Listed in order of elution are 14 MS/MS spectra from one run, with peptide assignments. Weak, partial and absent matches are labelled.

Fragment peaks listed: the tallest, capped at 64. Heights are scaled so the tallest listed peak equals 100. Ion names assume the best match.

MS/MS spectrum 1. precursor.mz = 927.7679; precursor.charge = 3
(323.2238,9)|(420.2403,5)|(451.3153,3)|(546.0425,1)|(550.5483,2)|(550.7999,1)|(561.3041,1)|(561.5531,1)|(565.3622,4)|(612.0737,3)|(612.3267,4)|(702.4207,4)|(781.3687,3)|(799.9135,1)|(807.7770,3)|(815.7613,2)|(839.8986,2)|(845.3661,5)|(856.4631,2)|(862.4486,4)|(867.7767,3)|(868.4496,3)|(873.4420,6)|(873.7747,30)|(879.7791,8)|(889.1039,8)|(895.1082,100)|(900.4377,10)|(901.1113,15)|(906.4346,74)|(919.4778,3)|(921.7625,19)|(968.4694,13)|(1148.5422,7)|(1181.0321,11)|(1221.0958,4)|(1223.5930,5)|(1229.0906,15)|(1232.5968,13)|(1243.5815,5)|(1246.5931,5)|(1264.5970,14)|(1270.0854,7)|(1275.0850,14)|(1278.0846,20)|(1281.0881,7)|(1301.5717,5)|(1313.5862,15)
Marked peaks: y1 = 451.3153; y2 = 565.3622; y3 = 702.4207; y9²⁺ = 968.4694; y12²⁺ = 1181.0321; b1 = 420.2403; b4 = 845.3661; b4-CH4SO = 781.3687; precursor-NH3³⁺ = 921.7625
Rank 1: (+304.21)-DM(+15.99)YDK(+304.21)EY(+79.97)Y(+79.97)SVHNK(+304.21) isolated at M+1
Posterior probability: 40%
Close rivals: (+304.21)-DM(+15.99)YDK(+304.21)EYY(+79.97)S(+79.97)VHNK(+304.21) isolated at M+1 (confidence 25%); (+304.21)-DM(+15.99)YDK(+304.21)EY(+79.97)YS(+79.97)VHNK(+304.21) isolated at M+1 (confidence 20%)
From protein: Hepatocyte growth factor receptor (MET, P08581) | Residues: 1228-1240

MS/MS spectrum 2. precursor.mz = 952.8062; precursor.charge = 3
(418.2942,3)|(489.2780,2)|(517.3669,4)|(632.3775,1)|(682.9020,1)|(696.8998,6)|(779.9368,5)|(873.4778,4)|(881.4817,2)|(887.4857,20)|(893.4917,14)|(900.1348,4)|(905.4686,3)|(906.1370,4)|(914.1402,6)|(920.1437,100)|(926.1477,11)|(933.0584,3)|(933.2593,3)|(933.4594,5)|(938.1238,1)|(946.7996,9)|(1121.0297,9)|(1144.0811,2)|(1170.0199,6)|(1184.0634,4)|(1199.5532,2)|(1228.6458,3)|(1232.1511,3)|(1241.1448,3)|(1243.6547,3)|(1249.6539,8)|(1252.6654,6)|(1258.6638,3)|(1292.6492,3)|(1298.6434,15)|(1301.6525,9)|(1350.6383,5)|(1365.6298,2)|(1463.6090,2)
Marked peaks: y4 = 489.2780; y9 = 1199.5532; y11 = 1463.6090; y19²⁺ = 1170.0199; b1 = 418.2942; b2 = 517.3669; b9²⁺ = 632.3775; b10²⁺ = 696.8998; b17²⁺ = 1184.0634; y11-H3PO4 = 1365.6298; y19-H3PO4²⁺ = 1121.0297; b12-H3PO4²⁺ = 779.9368; precursor-NH3³⁺ = 946.7996
Rank 1: (+304.21)-LVPTGPTHREPS(+79.97)PVRY(+79.97)DNLSR isolated at M+1
Posterior probability: 80%

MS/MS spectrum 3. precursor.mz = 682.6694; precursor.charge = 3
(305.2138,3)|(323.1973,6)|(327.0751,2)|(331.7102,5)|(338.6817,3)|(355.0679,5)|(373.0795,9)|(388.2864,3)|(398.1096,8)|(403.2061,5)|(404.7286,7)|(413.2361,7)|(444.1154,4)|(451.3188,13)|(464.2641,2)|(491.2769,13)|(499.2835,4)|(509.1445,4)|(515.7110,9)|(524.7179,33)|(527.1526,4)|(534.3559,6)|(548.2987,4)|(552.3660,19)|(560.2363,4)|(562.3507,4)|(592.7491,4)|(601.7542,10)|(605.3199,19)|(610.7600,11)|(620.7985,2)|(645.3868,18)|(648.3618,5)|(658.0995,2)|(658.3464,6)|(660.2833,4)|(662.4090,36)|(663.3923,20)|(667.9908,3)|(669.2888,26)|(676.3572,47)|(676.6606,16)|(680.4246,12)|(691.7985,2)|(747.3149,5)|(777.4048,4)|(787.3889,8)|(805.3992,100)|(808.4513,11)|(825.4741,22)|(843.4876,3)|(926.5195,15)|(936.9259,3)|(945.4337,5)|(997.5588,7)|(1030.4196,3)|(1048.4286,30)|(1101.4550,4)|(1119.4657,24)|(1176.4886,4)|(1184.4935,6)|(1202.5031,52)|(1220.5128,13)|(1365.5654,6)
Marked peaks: none made
Rank 1: unknown

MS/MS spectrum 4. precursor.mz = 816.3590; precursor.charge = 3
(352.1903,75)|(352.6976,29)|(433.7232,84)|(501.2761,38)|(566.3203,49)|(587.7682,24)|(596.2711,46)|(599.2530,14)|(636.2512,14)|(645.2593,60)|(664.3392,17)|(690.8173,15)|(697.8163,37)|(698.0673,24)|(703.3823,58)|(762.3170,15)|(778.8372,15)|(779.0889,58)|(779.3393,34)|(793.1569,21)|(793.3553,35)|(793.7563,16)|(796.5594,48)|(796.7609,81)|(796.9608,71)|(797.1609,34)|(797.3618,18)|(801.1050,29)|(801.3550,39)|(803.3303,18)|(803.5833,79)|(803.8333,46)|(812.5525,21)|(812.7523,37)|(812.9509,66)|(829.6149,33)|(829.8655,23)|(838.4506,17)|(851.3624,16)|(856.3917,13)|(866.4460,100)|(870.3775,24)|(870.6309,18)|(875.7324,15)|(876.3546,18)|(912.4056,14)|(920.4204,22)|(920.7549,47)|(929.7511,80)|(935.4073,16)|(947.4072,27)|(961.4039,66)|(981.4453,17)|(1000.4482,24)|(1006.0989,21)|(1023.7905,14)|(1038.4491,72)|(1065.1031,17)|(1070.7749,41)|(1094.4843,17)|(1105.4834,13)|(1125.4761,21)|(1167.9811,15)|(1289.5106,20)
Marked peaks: none made
Rank 1: none found

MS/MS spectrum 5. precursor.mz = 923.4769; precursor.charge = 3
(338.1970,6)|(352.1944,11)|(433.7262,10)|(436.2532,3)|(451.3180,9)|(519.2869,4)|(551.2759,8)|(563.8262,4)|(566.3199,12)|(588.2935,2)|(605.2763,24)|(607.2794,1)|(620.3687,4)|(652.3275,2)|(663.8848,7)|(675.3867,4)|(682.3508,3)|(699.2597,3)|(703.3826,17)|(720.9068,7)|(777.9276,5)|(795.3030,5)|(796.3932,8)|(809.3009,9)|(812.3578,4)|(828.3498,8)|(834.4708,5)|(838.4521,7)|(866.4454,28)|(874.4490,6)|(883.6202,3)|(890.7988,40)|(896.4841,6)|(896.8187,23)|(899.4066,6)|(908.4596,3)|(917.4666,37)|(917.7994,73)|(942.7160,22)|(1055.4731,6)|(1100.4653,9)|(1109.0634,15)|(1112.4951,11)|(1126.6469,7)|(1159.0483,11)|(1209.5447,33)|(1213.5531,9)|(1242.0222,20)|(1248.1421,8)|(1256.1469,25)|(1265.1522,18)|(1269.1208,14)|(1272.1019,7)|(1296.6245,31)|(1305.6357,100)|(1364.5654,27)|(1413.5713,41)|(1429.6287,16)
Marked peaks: y1 = 451.3180; y2 = 883.6202; y3 = 1126.6469; y3²⁺ = 563.8262; y4²⁺ = 620.3687; y5²⁺ = 663.8848; y6²⁺ = 720.9068; y7²⁺ = 777.9276; y8²⁺ = 834.4708; y13²⁺ = 1109.0634; b1 = 436.2532; b2 = 551.2759; b3 = 652.3275; b4 = 812.3578; b7 = 1100.4653; b8 = 1213.5531; b14²⁺ = 1159.0483; precursor-NH3³⁺ = 917.4666; precursor-NH3³⁺+i = 917.7994
Rank 1: (+304.21)-MDTC(+57.02)SSNLNNSIY(+79.97)K(+304.21)K(+304.21) isolated at M+1
Posterior probability: 99%
From protein: Proteinase-activated receptor 1 (F2R, P25116) | Residues: 408-422 | Stretches of unproven order: S5-N7

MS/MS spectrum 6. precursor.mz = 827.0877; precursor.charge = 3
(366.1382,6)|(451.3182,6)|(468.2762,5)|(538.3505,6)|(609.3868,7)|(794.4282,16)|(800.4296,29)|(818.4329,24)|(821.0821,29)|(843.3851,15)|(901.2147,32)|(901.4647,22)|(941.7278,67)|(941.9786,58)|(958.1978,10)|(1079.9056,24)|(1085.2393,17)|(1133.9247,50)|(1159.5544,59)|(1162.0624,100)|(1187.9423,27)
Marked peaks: y1 = 451.3182; y2 = 538.3505; y3 = 609.3868; y8²⁺ = 818.4329; b1 = 468.2762; b4 = 843.3851; precursor-NH3³⁺ = 821.0821
Rank 1: (+304.21)-YMEDSTY(+79.97)YK(+304.21)ASK(+304.21) isolated at M+1
Posterior probability: 50%
Close rivals: (+304.21)-YMEDSTYY(+79.97)K(+304.21)ASK(+304.21) isolated at M+1 (confidence 35%)
From protein: Focal adhesion kinase 1 (PTK2, Q05397) | Residues: 570-581

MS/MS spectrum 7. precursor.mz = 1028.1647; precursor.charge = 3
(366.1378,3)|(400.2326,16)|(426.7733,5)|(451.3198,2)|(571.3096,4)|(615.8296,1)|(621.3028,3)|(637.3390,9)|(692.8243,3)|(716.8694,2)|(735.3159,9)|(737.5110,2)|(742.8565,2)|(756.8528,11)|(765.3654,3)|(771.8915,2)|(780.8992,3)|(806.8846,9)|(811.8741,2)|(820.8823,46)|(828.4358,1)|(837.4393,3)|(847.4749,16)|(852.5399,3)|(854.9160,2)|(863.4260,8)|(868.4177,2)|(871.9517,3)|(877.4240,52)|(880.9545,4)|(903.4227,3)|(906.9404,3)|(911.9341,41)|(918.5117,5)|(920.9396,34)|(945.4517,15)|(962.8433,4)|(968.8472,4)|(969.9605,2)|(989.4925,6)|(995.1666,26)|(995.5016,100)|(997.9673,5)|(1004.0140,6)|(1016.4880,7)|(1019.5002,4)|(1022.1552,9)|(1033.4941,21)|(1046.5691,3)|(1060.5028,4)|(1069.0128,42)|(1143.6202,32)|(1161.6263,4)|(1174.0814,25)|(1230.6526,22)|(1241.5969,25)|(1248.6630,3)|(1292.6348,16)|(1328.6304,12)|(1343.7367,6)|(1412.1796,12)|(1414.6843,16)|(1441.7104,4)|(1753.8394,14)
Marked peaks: y4 = 400.2326; y7 = 735.3159; y9 = 945.4517; y10 = 1016.4880; y13 = 1241.5969; y13²⁺ = 621.3028; y14 = 1328.6304; y15 = 1441.7104; b1 = 737.5110; b2 = 852.5399; b2²⁺ = 426.7733; b4²⁺ = 571.3096; b5²⁺ = 692.8243; b6²⁺ = 756.8528; b7²⁺ = 820.8823; b8 = 1753.8394; b8²⁺ = 877.4240; b9²⁺ = 920.9396; b11²⁺ = 997.9673; b12²⁺ = 1033.4941; b13²⁺ = 1069.0128; b15²⁺ = 1174.0814; y7-H3PO4 = 637.3390; y9-H3PO4 = 847.4749; y10-H3PO4 = 918.5117; y12-H3PO4 = 1046.5691; y13-H3PO4 = 1143.6202; y14-H3PO4 = 1230.6526; y14-H3PO4²⁺ = 615.8296; y15-H3PO4 = 1343.7367; b7-H2O²⁺ = 811.8741; b8-H2O²⁺ = 868.4177; b9-H2O²⁺ = 911.9341; b13-NH3²⁺ = 1060.5028; b18-H3PO4²⁺ = 1292.6348; precursor-H3PO4³⁺ = 995.1666; precursor-NH3³⁺ = 1022.1552; precursor-H3PO4³⁺+i = 995.5016
Rank 1: (+304.21)-K(+304.21)DC(+57.02)EY(+79.97)QQISPGAAPLPAS(+79.97)PGAR isolated at M+1
Posterior probability: 99%
From protein: Palmitoyltransferase ZDHHC18 (ZDHHC18, Q9NUE0) | Residues: 2-23 | Stretches of unproven order: C3-E4, P10-G11, P14-L15, P16-S18, P19-R22

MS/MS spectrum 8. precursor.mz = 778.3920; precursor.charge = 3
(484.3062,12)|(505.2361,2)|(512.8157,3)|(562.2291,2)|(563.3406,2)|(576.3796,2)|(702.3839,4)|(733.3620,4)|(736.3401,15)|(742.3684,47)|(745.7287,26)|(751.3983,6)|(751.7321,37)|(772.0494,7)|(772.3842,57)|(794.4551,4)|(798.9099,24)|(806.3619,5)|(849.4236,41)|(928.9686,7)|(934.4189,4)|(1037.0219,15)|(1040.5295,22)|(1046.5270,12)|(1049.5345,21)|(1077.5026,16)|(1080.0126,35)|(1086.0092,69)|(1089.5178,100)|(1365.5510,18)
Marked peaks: y5 = 736.3401; y6 = 849.4236; y10 = 1365.5510; b3²⁺ = 484.3062; b4²⁺ = 512.8157; b5²⁺ = 563.3406; b7²⁺ = 742.3684; b8²⁺ = 798.9099; b10²⁺ = 928.9686; b7-H2O²⁺ = 733.3620; precursor-H2O³⁺ = 772.0494; precursor-NH3³⁺ = 772.3842; internal PYWD = 562.2291
Rank 1: (+304.21)-K(+304.21)TEGTY(+79.97)DLPYWDR isolated at M+1
Posterior probability: 85%
From protein: Discoidin, CUB and LCCL domain-containing protein 2 (DCBLD2, Q96PD2) | Residues: 560-572 | Stretches of unproven order: K1-E3, Y6-D7, P9-Y10, W11-R13

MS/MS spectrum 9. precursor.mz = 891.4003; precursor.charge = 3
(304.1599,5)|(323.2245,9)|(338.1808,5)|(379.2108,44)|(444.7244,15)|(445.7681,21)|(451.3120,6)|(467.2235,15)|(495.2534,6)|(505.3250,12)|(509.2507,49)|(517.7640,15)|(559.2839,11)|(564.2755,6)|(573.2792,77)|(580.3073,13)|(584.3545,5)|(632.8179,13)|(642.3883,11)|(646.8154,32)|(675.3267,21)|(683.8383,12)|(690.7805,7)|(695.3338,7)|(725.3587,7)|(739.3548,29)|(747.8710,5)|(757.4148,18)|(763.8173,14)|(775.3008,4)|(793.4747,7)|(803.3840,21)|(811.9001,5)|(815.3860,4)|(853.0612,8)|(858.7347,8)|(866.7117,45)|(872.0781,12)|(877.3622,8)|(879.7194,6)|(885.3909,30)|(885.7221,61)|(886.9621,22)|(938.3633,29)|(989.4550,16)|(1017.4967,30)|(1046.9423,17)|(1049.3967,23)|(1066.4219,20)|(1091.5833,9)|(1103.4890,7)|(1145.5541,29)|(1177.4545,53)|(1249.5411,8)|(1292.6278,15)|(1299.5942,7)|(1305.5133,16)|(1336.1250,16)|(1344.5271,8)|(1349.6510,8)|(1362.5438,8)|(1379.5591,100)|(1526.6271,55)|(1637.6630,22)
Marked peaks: y2 = 304.1599; y3 = 467.2235; y4 = 580.3073; y5 = 695.3338; y6 = 938.3633; y7 = 1066.4219; y10 = 1379.5591; y11 = 1526.6271; y11²⁺ = 763.8173; b2 = 505.3250; b3 = 642.3883; b4 = 757.4148; b4²⁺ = 379.2108; b6 = 1017.4967; b6²⁺ = 509.2507; b7 = 1145.5541; b7²⁺ = 573.2792; b8 = 1292.6278; b8²⁺ = 646.8154; b9 = 1349.6510; b9²⁺ = 675.3267; b10²⁺ = 739.3548; b11²⁺ = 803.3840; y7-NH3 = 1049.3967; y8-NH3 = 1177.4545; y9-NH3 = 1305.5133; y10-NH3 = 1362.5438; y12-NH3 = 1637.6630; b7-H2O²⁺ = 564.2755; precursor-NH3³⁺ = 885.3909; precursor-NH3³⁺+i = 885.7221
Rank 1: (+304.21)-TVHDMEQFGQQQY(+79.97)DIYER isolated at M+1
Posterior probability: 98%
From protein: Plakophilin-4 (PKP4, Q99569) | Residues: 357-374 | Stretches of unproven order: T1-V2, M5-E6, E17-R18

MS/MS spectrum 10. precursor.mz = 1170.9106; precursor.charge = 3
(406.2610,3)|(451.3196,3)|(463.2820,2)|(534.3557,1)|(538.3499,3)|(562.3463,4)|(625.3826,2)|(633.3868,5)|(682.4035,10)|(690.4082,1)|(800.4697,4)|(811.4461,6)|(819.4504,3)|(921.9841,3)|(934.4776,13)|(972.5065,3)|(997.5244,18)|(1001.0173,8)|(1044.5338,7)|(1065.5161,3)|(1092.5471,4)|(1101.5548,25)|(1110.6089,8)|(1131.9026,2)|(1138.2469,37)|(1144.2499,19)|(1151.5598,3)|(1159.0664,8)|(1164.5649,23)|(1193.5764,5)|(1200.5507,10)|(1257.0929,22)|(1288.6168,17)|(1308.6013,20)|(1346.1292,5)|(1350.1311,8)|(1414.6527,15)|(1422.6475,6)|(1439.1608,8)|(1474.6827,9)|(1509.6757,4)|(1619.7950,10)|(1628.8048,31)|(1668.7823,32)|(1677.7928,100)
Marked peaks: y1 = 451.3196; y2 = 538.3499; y3 = 625.3826; y4 = 682.4035; y5 = 811.4461; y6 = 997.5244; y7 = 1110.6089; y9²⁺ = 800.4697; y10²⁺ = 921.9841; y11²⁺ = 972.5065; y12²⁺ = 1001.0173; y13²⁺ = 1044.5338; y14²⁺ = 1101.5548; y15²⁺ = 1159.0664; y17²⁺ = 1288.6168; y18²⁺ = 1346.1292; y20²⁺ = 1439.1608; y21²⁺ = 1474.6827; b1 = 406.2610; b2 = 463.2820; b3 = 562.3463; b4 = 633.3868; b5 = 690.4082; b6 = 819.4504; b7 = 934.4776; b8 = 1065.5161; b9 = 1193.5764; b10 = 1308.6013; b11 = 1422.6475; b12 = 1509.6757; b17²⁺ = 1200.5507; b18²⁺ = 1257.0929; b19²⁺ = 1350.1311; b20²⁺ = 1414.6527; y14-H2O²⁺ = 1092.5471; a3 = 534.3557; precursor-H2O³⁺ = 1164.5649
Rank 1: (+304.21)-TGVAGEDMQDNSGTY(+79.97)GK(+304.21)IWEGSSK(+304.21) isolated at M+1
Posterior probability: 99%
From protein: Protein kinase C delta type (PRKCD, Q05655) | Residues: 320-343 | Stretches of unproven order: G16-K17

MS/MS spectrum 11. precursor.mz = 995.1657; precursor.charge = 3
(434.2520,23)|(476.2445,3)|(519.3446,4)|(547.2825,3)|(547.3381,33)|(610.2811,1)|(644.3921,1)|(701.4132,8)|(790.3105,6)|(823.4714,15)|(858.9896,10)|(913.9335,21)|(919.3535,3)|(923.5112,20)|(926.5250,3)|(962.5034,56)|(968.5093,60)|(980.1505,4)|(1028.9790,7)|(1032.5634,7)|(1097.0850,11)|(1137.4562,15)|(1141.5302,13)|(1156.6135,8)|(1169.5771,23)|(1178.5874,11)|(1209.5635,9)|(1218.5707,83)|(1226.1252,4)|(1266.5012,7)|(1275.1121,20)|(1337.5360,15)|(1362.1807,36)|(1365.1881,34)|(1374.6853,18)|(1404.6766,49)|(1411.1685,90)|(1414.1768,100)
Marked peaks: y4 = 476.2445; y5 = 547.2825; y6 = 790.3105; y7 = 919.3535; y9 = 1137.4562; y10 = 1266.5012; y11 = 1337.5360; y13²⁺ = 913.9335; y15²⁺ = 1028.9790; y17²⁺ = 1141.5302; y19²⁺ = 1218.5707; y20²⁺ = 1275.1121; b1 = 434.2520; b2 = 547.3381; b3 = 644.3921; b4 = 701.4132; b6 = 926.5250; b8 = 1156.6135; b10²⁺ = 823.4714; b11²⁺ = 858.9896; b12²⁺ = 923.5112; b14²⁺ = 1032.5634; b15²⁺ = 1097.0850; b20²⁺ = 1404.6766; y19-H2O²⁺ = 1209.5635; a2 = 519.3446; internal PGPQTE = 610.2811
Rank 1: (+304.21)-ELPGPQTEGK(+304.21)AEFAEY(+79.97)ASVDR isolated at M+1
Posterior probability: 99%
From protein: Phosphoprotein associated with glycosphingolipid-enriched microdomains 1 (PAG1, Q9NWQ8) | Residues: 212-232 | Stretches of unproven order: P5-Q6, T7-E8, G9-K10, F13-A14, S18-D20

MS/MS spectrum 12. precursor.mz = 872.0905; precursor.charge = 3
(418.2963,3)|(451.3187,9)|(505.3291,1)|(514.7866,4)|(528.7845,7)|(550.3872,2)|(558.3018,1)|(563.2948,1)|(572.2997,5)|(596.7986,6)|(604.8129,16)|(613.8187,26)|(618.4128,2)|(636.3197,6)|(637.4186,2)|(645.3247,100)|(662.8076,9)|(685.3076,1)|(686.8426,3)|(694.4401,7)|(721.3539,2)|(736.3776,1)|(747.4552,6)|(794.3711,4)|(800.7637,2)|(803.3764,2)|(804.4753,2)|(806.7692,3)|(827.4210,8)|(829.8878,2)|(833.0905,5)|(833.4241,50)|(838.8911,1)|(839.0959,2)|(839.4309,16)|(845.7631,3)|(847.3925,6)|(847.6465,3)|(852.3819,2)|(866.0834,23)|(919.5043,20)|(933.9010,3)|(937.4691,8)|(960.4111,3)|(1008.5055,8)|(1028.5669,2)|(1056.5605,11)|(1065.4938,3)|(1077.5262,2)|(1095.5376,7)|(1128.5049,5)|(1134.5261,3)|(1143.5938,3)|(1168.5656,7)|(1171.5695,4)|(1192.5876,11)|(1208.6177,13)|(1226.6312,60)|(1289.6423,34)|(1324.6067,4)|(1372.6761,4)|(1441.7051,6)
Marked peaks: y1 = 451.3187; y2 = 550.3872; y3 = 637.4186; y4 = 694.4401; y5 = 937.4691; y6 = 1008.5055; y7 = 1095.5376; y8 = 1192.5876; y8²⁺ = 596.7986; y9 = 1289.6423; y9²⁺ = 645.3247; y14²⁺ = 933.9010; b1 = 418.2963; b2 = 505.3291; b3 = 618.4128; b4 = 747.4552; b5 = 804.4753; b6 = 919.5043; b7 = 1056.5605; b7²⁺ = 528.7845; b8 = 1143.5938; b8²⁺ = 572.2997; b9 = 1324.6067; b9²⁺ = 662.8076; b12²⁺ = 803.3764; b13²⁺ = 838.8911; b14²⁺ = 960.4111; y7-H2O = 1077.5262; y9-H2O²⁺ = 636.3197; y10-H3PO4 = 1372.6761; y10-H3PO4²⁺ = 686.8426; b8-H2O²⁺ = 563.2948; b9-H3PO4 = 1226.6312; b9-H3PO4²⁺ = 613.8187; b12-H2O²⁺ = 794.3711; b13-H2O²⁺ = 829.8878; a7 = 1028.5669; precursor-H3PO4³⁺ = 839.0959; precursor-NH3³⁺ = 866.0834; precursor-H3PO4³⁺+i = 839.4309
Rank 1: (+304.21)-LSLEGDHST(+79.97)PPSAY(+79.97)GSVK(+304.21) isolated at M+1
Posterior probability: 98%
Stretches of unproven order: none

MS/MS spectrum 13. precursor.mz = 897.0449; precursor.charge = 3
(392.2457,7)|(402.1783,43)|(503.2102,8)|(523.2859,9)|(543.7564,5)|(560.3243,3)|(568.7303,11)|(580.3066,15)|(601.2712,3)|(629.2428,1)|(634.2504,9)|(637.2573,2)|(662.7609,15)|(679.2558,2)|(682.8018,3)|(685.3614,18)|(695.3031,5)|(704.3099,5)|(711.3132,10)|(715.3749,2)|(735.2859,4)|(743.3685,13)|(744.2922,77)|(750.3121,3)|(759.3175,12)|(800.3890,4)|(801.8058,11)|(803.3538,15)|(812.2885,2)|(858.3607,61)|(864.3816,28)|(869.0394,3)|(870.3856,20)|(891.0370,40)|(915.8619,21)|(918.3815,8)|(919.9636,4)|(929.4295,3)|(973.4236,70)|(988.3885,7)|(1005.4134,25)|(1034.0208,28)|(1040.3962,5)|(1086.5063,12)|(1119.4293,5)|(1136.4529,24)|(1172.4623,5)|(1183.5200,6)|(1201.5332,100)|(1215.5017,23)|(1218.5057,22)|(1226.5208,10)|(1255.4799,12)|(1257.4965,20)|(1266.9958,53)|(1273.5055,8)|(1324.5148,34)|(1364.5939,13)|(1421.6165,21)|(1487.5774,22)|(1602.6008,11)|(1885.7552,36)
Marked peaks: y5 = 560.3243; y6 = 803.3538; y6²⁺ = 402.1783; y7 = 918.3815; y8 = 1005.4134; y8²⁺ = 503.2102; y9 = 1136.4529; y9²⁺ = 568.7303; y10²⁺ = 634.2504; y11 = 1324.5148; y11²⁺ = 662.7609; y12 = 1487.5774; y12²⁺ = 744.2922; y13 = 1602.6008; y13²⁺ = 801.8058; y15²⁺ = 915.8619; b1 = 392.2457; b2 = 523.2859; b3 = 580.3066; b4 = 743.3685; b6 = 973.4236; b7 = 1086.5063; b8 = 1201.5332; b9 = 1364.5939; b10 = 1421.6165; b14 = 1885.7552; b19²⁺ = 1257.4965; y8-NH3 = 988.3885; y9-NH3 = 1119.4293; y12-H2O²⁺ = 735.2859; b8-H2O = 1183.5200; a4 = 715.3749; precursor-NH3³⁺ = 891.0370
Rank 1: (+304.21)-SMGYDDLDYGMMSDY(+79.97)GTARR isolated at M+1
Posterior probability: 99%
From protein: Catenin delta-1 (CTNND1, O60716) | Residues: 288-307 | Stretches of unproven order: G16-R19

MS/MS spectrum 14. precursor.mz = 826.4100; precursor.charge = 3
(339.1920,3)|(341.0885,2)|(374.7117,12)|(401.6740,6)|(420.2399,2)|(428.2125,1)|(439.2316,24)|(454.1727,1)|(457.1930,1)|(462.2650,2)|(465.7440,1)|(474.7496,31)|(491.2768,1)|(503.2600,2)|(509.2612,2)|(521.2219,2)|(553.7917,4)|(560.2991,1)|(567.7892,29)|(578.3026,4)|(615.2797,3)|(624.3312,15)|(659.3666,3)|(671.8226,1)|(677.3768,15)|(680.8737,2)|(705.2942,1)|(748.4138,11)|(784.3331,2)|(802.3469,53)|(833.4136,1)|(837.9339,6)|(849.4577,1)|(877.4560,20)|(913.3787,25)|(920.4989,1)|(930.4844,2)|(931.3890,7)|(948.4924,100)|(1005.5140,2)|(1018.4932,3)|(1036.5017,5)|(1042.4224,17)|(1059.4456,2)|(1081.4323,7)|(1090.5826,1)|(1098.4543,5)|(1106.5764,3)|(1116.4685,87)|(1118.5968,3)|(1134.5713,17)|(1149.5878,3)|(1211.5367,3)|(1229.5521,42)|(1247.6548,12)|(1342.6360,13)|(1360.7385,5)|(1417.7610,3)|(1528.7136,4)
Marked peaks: none made
Rank 1: unknown

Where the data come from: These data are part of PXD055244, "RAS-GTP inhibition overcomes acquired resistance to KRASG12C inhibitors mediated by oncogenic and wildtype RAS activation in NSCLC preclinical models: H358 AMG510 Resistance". Sample species: Homo sapiens. Recorded for this sample: strain: NCI-H358; material: cells; mixed: parental and AMG510-resistant cells, untreated or AMG510-treated, 3 replicates each. Digestion enzyme: trypsin. The data come from Q Exactive.